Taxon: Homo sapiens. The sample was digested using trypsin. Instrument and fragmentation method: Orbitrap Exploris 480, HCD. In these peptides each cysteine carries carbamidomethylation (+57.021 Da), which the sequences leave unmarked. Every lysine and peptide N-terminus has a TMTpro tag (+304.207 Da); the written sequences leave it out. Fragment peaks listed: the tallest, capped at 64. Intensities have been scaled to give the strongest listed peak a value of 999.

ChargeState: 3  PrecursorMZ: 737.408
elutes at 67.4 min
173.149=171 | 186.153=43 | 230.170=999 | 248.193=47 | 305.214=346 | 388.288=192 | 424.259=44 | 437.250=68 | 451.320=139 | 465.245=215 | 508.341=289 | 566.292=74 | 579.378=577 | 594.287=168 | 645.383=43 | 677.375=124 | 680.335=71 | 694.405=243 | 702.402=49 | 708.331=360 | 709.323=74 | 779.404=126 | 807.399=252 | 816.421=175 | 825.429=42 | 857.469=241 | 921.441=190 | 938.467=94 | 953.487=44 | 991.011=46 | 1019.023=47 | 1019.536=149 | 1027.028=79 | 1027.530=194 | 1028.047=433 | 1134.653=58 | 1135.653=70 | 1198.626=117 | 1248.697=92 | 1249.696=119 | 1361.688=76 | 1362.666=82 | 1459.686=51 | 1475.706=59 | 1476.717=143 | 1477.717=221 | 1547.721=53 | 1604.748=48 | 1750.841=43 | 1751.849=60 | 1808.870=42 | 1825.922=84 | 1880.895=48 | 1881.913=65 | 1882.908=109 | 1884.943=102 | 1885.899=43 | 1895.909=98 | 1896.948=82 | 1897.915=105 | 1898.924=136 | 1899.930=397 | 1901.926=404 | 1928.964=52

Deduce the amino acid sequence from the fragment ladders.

The neutral mass of the precursor (m/z 737.408, 3+) is 2209.202 Da.

Start at 19.018 (water plus a proton) and follow the y series from the C-terminus:
y1 451.320: +432.302 = K(+304.21)
y2 508.341: +57.021 = G
y3 579.378: +71.037 = A
y4 694.405: +115.027 = D
y5 857.469: +163.064 = Y
From the last y ion to the intact peptide (MH+): 1352.74 = a gap, left open

b fragments, read from the N-terminus, starting with one proton (1.007):
b1 465.245: +464.238 = C(+57.02) with the terminal +304.21
b2 594.287: +129.042 = E
b3 708.331: +114.044 = N
b4 807.399: +99.068 = V
b5 921.441: +114.042 = N

The complement of y 857.469 lies 432.31 from b 921.441: K(+304.21)

The sequence assigned to this spectrum is CENVNKYDAGK, and its computed mass is 2209.198 Da.

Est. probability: 99%
Annotated peaks:
mz,ion
451.320,y1+
508.341,y2+
579.378,y3+
694.405,y4+
857.469,y5+
645.383,y6++
465.245,b1+
594.287,b2+
708.331,b3+
807.399,b4+
921.441,b5+
677.375,b6++
816.421,b8++
437.250,a1+
566.292,a2+
680.335,a3+
779.404,a4+
305.214,whole tag